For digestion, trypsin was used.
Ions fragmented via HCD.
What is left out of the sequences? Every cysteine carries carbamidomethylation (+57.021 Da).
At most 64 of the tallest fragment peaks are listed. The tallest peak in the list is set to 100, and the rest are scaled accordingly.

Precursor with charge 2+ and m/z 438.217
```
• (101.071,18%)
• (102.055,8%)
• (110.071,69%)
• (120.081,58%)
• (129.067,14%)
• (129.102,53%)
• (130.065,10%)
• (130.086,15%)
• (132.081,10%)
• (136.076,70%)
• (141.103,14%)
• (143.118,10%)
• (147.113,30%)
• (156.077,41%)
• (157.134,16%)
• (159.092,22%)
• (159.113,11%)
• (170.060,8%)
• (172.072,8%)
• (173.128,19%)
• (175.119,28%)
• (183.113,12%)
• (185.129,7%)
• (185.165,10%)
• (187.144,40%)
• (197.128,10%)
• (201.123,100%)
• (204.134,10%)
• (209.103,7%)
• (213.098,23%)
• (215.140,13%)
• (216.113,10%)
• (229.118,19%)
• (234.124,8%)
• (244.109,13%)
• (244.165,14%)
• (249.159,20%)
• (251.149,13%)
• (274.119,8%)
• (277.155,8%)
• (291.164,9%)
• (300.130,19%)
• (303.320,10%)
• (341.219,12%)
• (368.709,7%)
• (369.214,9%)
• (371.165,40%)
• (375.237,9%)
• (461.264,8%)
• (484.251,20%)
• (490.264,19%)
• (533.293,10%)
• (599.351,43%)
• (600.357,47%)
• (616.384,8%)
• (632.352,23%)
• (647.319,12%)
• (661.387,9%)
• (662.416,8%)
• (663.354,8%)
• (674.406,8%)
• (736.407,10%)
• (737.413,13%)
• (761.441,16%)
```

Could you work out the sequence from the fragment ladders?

Precursor record: m/z 438.217 | charge 2+ | neutral mass 874.419 Da.

y series, read from the C-terminus, beginning at water plus a proton (19.018):
y1 156.077: +137.059 = H
y2 213.098: +57.021 = G
y3 300.130: +87.032 = S
y4 371.165: +71.035 = A
y5 484.251: +113.086 = L/I
y6 647.319: +163.068 = Y
Interval from the last y ion to the full peptide (MH+): 228.11 = a gap that fits D + L/I, or E + V, or M + P (order open)

That gives {228.11}YLASGH; these steps do not settle the rest. Each L may be isoleucine.

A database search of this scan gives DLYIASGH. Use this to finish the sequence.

228.11 Da is DL, whose residues add up to 228.111.
Total: 874.418 Da calculated, 874.419 Da from the precursor.

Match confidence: high, 99%
Annotated peaks:
110.07 → immonium H
136.08 → immonium Y
156.08 → y(1)+
201.12 → a(2)+
213.10 → y(2)+
229.12 → b(2)+
300.13 → y(3)+
371.17 → y(4)+
484.25 → y(5)+
647.32 → y(6)+